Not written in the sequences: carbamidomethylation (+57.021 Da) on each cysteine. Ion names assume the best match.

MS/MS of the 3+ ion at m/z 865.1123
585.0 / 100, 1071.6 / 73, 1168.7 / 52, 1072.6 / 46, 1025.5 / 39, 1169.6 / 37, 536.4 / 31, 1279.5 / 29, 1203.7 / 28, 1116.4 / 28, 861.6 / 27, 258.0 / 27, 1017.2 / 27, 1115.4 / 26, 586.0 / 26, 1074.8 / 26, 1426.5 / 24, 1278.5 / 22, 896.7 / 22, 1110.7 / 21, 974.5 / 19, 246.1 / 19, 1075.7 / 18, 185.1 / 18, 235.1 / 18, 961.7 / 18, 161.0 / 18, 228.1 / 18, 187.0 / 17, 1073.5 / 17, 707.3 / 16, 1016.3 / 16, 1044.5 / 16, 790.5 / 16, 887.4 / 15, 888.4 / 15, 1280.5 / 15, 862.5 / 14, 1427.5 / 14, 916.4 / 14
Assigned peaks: 585.0 y10++; 1071.6 y9+; 1168.7 y10+; 1072.6 y9+ 13C; 1169.6 y10+ 13C; 536.4 y9++; 861.6 y7+; 1115.4 b9+; 1278.5 b10+; 974.5 y8+; 185.1 y1+; 235.1 b2+; 161.0 y2++; 790.5 y6+; 887.4 b7+; 862.5 y7+ 13C
Best hit: FSEAEHWLDYFPPLAIQDLK[Label:13C(6)15N(2)]R[Label:13C(6)15N(4)]
Confidence: very high, 99%
Calculated mass: 2592.3132 Da
Error: +0.7 ppm
Bond coverage: 11 of 20
Taxon: Homo sapiens
Precursor neutral mass: 2592.315 Da
Order not shown by the fragments: F1-S2, E3-W7, L8-D9, I16-L19

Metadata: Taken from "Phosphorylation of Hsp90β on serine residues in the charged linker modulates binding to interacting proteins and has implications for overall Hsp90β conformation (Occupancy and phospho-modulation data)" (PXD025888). Origin (species): Homo sapiens. Run on Orbitrap Fusion. Fragment m/z values are accurate only to about 0.5.